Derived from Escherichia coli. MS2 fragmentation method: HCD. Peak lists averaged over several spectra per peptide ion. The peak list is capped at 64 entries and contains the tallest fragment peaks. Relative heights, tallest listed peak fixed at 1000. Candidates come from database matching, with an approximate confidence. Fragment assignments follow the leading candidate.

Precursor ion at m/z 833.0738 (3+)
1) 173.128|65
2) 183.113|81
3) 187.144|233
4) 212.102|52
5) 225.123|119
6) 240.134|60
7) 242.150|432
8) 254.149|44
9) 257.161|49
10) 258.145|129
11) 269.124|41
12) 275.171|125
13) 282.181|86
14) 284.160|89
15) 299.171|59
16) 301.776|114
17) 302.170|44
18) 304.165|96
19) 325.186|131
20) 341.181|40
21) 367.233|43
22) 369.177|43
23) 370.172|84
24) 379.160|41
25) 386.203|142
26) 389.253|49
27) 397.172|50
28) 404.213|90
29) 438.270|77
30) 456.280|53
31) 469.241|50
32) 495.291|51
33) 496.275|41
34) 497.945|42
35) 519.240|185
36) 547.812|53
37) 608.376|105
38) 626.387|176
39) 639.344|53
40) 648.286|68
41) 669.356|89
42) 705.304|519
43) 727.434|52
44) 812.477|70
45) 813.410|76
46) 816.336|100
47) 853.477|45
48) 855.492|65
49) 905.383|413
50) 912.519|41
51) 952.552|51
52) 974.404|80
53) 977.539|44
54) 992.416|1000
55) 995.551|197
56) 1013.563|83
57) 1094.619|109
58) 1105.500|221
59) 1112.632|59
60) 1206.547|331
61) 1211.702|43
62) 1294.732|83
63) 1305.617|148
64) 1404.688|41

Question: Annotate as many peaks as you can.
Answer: 275.171 (y2); 404.213 (y3); 519.240 (y4); 648.286 (y5); 705.304 (y6); 905.383 (y8); 992.416 (y9); 1105.500 (y10); 1206.547 (y11); 1305.617 (y12); 1404.688 (y13); 242.150 (b2); 456.280 (b4); 626.387 (b6); 727.434 (b7); 855.492 (b8); 912.519 (b9); 257.161 (y2-H2O); 258.145 (y2-NH3); 386.203 (y3-H2O); 816.336 (y7-H2O); 974.404 (y9-H2O); 225.123 (b2-NH3); 325.186 (b3-H2O); 438.270 (b4-H2O); 495.291 (b5-H2O); 496.275 (b5-NH3); 608.376 (b6-H2O); 995.551 (b10-H3PO4); 1094.619 (b11-H3PO4); 1294.732 (b13-H3PO4); 284.160 (int TIS-H2O); 302.170 (int TIS)

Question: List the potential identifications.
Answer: LQTLGLTQGT[+79.9663]VVTISAEGEDEQK, strong, 95%

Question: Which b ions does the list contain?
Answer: b2, b4, b6, b7, b8 and b9.

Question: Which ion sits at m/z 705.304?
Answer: Assignment for m/z 705.304: y6, i.e. the last 6 residues (GEDEQK), charge 1+.

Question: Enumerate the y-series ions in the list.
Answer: y2, y3, y4, y5, y6, y8, y9, y10, y11, y12 and y13.

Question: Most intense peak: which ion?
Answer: The signal at m/z 992.416 corresponds to y9, namely the last 9 residues (SAEGEDEQK), charge 1+.